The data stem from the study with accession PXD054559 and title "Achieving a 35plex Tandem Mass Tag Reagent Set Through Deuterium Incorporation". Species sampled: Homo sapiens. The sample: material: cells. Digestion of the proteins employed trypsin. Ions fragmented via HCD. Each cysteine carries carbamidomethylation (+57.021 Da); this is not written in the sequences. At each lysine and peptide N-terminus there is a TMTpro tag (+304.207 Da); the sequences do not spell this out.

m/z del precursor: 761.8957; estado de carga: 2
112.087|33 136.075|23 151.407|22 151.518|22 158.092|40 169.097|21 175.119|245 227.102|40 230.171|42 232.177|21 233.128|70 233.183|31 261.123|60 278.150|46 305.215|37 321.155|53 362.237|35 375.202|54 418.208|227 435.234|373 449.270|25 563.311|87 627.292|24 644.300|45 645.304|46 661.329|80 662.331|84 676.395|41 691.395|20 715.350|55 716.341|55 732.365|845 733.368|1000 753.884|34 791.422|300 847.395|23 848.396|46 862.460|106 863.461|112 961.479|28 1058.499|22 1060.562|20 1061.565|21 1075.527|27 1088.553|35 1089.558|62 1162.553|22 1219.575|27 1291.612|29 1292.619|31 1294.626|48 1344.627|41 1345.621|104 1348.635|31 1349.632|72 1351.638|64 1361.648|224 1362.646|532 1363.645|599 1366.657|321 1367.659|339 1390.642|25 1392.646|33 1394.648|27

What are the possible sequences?
GSNLDAPEPYR
Assignment confidence: almost certain

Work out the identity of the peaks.
- 732.365: y6
- 435.234: y3
- 791.422: b5
- 175.119: y1
- 418.208: y3-NH3
- 863.461: b6 isotope
- 862.460: b6
- 563.311: b3
- 661.329: y5
- 321.155: y2-NH3
- 644.300: y5-NH3
- 676.395: b4
- 158.092: y1-NH3
- 305.215: tag ion
- 362.237: b1
- 1088.553: b8
- 112.087: imm. R-NH3
- 449.270: b2
- 136.075: imm. Y
- 847.395: y7
- 1061.565: a8 isotope
- 1060.562: a8

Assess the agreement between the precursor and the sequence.
Theoretical m/z = 761.8947, thus error = +1.3 ppm.